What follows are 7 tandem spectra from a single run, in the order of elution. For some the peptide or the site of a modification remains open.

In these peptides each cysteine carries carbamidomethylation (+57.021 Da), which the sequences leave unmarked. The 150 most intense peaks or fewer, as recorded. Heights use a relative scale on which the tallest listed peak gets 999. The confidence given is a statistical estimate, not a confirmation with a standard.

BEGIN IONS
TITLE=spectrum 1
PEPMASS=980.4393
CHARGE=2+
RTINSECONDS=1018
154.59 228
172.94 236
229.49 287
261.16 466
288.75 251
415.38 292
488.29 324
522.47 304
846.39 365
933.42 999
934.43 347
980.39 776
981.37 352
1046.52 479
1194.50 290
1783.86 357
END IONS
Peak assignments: [(933.42, "y8"), (1046.52, "y9"), (261.16, "y2"), (846.39, "y7"), (934.43, "y8 iso1"), (488.29, "y4")]
Hits:
#1 IDNNNDNNISNDENINK (confidence 90%)

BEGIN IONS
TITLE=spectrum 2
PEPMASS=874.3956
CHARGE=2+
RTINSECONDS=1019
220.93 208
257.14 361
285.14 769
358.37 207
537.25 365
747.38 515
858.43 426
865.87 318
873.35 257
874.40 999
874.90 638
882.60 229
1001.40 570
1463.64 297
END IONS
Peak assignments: [(285.14, "b2"), (1001.40, "b8"), (747.38, "y7"), (858.43, "y8-NH3"), (537.25, "y5"), (257.14, "a2"), (1463.64, "y13")]
Hits:
#1 HFSEQEDQPISDTSK (confidence 60%)
#2 something else (confidence 40%)

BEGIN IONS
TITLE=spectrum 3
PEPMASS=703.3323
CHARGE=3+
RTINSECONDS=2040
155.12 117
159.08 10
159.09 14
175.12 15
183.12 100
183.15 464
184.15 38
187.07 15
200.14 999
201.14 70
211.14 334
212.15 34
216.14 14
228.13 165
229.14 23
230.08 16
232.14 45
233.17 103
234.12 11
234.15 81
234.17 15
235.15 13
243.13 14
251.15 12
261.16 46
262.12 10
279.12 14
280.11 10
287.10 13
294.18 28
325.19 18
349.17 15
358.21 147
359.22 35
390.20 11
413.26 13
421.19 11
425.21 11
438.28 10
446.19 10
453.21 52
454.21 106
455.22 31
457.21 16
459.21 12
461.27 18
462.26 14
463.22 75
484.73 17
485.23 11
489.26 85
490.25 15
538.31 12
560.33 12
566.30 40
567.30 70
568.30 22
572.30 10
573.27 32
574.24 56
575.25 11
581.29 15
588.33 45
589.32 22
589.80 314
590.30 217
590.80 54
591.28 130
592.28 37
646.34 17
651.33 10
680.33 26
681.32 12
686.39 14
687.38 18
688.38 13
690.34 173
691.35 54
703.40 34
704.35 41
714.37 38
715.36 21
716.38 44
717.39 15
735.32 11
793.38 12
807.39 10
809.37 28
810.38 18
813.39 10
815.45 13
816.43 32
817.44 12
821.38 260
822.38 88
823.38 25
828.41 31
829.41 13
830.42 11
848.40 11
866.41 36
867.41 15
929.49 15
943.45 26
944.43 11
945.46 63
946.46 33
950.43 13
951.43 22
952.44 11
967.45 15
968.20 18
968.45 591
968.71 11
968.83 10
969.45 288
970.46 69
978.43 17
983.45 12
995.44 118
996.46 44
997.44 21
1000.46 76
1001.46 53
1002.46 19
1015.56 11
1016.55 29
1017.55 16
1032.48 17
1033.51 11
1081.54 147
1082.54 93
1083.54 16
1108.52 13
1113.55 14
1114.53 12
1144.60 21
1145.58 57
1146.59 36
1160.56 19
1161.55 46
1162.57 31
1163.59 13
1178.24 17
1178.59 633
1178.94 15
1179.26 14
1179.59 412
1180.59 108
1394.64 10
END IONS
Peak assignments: [(995.44, "b9"), (454.21, "y3"), (1000.46, "y8"), (463.22, "y7-H2O(2+)"), (567.30, "y4"), (1001.46, "y8 iso1"), (453.21, "b4"), (996.46, "b9 iso1"), (566.30, "b5"), (714.37, "y5"), (866.41, "b8"), (828.41, "y6"), (455.22, "y3 iso1"), (809.37, "b7"), (294.18, "y2"), (943.45, "y7"), (680.33, "b6"), (568.30, "y4 iso1"), (715.36, "y5 iso1"), (1002.46, "y8 iso2"), (810.38, "b7 iso1"), (978.43, "b9-NH3"), (349.17, "y5-NH3(2+)"), (967.45, "a9"), (867.41, "b8 iso1"), (1113.55, "y9"), (829.41, "y6 iso1"), (1108.52, "b10"), (983.45, "y8-NH3"), (830.42, "y6 iso2"), (425.21, "a4"), (848.40, "b8-H2O"), (1394.64, "b13")]
Hits:
#1 SDIHINEGELGDNFICFK (confidence 90%)
Probable second peptide in the scan: NIPLFMVQNDSK, 2+, precursor 703.36. Ions: b2 228.13, y2 234.15, b3 325.19, b4 438.28, y5 591.28, y6 690.34, b6 716.38, b7 815.45, y7 821.38, y8 968.45, y9 1081.54, y10 1178.59

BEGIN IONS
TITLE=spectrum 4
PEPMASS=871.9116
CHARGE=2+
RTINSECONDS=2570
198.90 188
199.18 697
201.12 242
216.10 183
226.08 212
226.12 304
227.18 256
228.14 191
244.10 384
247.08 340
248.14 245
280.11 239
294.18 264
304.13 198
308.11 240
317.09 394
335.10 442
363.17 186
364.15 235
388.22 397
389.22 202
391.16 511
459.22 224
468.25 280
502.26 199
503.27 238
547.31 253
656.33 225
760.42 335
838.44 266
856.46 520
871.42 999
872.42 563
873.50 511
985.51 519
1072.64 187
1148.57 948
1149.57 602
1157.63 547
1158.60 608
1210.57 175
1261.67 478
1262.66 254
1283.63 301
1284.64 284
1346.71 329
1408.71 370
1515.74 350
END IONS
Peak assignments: [(1148.57, "y9"), (1149.57, "y9 iso1"), (856.46, "y7"), (985.51, "y8"), (1261.67, "y10"), (335.10, "b3"), (317.09, "b3-H2O"), (1408.71, "y11"), (838.44, "y7-H2O"), (294.18, "y2"), (1262.66, "y10 iso1"), (656.33, "y5"), (363.17, "NTF internal")]
Hits:
#1 SSCFLYESLNTFFK (confidence 99%)

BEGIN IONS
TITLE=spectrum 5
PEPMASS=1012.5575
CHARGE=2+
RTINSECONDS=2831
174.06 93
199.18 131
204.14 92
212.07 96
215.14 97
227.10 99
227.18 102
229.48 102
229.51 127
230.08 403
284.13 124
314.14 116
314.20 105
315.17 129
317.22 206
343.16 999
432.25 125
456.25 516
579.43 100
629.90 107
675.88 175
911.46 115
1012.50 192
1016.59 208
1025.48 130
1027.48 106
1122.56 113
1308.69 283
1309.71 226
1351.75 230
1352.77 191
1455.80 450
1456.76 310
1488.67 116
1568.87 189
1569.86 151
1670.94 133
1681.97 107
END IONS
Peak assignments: [(343.16, "b3"), (456.25, "b4"), (1455.80, "y13"), (230.08, "b2"), (1308.69, "y12"), (1016.59, "y10"), (317.22, "y3"), (1568.87, "y14"), (199.18, "IL-CO internal"), (315.17, "a3"), (432.25, "y4"), (1681.97, "y15"), (227.18, "IL internal"), (215.14, "TL internal"), (212.07, "b2-H2O")]
Hits:
#1 NDILIFYEGSTLLIDGIK (confidence 90%)

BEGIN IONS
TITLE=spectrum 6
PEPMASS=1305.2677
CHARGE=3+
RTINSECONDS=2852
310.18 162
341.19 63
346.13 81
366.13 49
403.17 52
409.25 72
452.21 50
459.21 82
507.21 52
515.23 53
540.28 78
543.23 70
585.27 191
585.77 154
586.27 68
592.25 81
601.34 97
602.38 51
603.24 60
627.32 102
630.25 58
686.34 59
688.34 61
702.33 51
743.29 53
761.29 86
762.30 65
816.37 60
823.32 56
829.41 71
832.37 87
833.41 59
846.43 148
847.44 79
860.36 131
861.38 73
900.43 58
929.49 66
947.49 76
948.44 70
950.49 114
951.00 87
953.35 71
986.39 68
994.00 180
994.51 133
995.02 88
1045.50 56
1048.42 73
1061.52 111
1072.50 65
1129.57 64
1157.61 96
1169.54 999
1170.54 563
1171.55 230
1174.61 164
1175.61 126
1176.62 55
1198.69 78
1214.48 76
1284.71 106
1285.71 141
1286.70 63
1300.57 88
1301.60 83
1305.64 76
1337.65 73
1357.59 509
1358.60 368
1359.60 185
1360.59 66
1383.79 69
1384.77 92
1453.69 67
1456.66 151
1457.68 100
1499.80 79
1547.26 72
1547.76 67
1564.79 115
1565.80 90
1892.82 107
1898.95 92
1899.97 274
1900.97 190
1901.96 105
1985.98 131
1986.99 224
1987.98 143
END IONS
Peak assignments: [(1169.54, "y10"), (1170.54, "y10 iso1"), (1357.59, "y12"), (1358.60, "y12 iso1"), (1171.55, "y10 iso2"), (585.27, "y10(2+)"), (1359.60, "y12 iso2"), (1174.61, "b10"), (310.18, "y2"), (585.77, "y10(2+) iso1"), (1456.66, "y13"), (846.43, "b7"), (1175.61, "b10 iso1"), (1564.79, "b13"), (1061.52, "b9"), (627.32, "y5"), (1565.80, "b13 iso1"), (1300.57, "y11"), (459.21, "ITDE internal"), (847.44, "b7 iso1"), (540.28, "y4"), (947.49, "b8"), (409.25, "y3"), (829.41, "b7-NH3"), (543.23, "PGDCL internal"), (929.49, "b8-H2O"), (1360.59, "y12 iso3"), (1072.50, "y9"), (900.43, "y7"), (630.25, "PGDCLS internal"), (1176.62, "b10 iso2")]
Hits:
#1 LLDYNNITNIYNITDEIGCSMVGMPGDCLSMVYK (confidence 90%)

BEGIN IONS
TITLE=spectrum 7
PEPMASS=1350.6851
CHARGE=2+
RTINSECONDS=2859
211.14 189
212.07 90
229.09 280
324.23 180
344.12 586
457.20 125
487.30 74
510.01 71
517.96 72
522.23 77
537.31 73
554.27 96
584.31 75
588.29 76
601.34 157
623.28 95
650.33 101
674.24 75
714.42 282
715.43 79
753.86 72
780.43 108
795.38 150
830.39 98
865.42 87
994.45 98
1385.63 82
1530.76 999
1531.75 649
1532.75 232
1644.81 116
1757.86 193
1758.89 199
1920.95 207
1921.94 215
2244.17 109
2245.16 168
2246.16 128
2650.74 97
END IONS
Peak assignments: [(1530.76, "y12"), (1531.75, "y12 iso1"), (344.12, "b3"), (714.42, "PLLYNI internal"), (229.09, "b2"), (1532.75, "y12 iso2"), (1920.95, "y15"), (1757.86, "y14"), (211.14, "LP internal"), (324.23, "LPL internal"), (2245.16, "y18 iso1"), (601.34, "PLLYN internal"), (795.38, "y6"), (2246.16, "y18 iso2"), (457.20, "b4"), (2244.17, "y18"), (780.43, "b7"), (650.33, "b6-NH3"), (554.27, "b5"), (623.28, "PFNYT internal"), (212.07, "b2-NH3"), (715.43, "PLLYNI internal iso1"), (537.31, "y4")]
Hits:
#1 NNDLPLLYNIPFNYTLEELYNK (confidence 90%)

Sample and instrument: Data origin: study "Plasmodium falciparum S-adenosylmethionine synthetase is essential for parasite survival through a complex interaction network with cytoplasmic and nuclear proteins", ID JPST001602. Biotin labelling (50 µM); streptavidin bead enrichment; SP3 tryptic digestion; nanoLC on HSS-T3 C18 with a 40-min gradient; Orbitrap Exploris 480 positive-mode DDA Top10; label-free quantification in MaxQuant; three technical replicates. Conditions of this sample: organism: Plasmodium falciparum; strain: NF54; extract: streptavidin pull-down of biotinylated proteins; method: nanoLC-MS/MS Orbitrap Exploris 480 DDA positive mode. Digested with trypsin. Fragmented by HCD.